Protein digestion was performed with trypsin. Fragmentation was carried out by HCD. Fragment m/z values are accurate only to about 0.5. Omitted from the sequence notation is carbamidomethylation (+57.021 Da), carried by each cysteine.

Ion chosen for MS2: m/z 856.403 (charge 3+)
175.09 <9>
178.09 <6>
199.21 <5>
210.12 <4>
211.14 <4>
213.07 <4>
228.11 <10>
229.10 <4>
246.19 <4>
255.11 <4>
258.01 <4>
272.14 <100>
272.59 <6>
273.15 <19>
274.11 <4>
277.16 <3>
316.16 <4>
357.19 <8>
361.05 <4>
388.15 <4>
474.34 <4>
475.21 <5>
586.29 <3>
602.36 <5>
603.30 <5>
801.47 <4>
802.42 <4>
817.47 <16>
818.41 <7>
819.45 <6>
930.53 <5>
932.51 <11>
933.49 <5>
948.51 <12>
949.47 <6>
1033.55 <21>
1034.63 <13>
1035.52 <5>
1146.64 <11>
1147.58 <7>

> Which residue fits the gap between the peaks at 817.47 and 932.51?
The residue matching the gap of 115.04 is aspartate (D), residue mass 115.03.

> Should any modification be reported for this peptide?
No modification to report.

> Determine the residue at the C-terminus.
R = arginine.

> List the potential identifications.
VQEFESVELSCIITDSQTNDPR (very strong, 99%)

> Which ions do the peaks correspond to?
| m/z | ion |
|---|---|
| 175.09 | y1 |
| 210.12 | b2-H2O |
| 211.14 | b2-NH3 |
| 228.11 | b2 |
| 272.14 | y2 |
| 357.19 | b3 |
| 602.36 | y5 |
| 802.42 | b7-NH3 |
| 817.47 | y7 |
| 930.53 | b8-H2O |
| 932.51 | y8 |
| 933.49 | y8 13C |
| 948.51 | b8 |
| 949.47 | b8 13C |
| 1033.55 | y9 |
| 1034.63 | y9 13C |
| 1146.64 | y10 |
| 1147.58 | y10 13C |

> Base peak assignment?
That peak, m/z 272.14, is y2: the last 2 residues (PR), charge 1+.

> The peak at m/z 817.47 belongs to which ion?
That peak, m/z 817.47, is y7: the last 7 residues (SQTNDPR), charge 1+.

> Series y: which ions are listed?
y1, y2, y5, y7, y8, y9 and y10.

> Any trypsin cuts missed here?
Zero missed sites.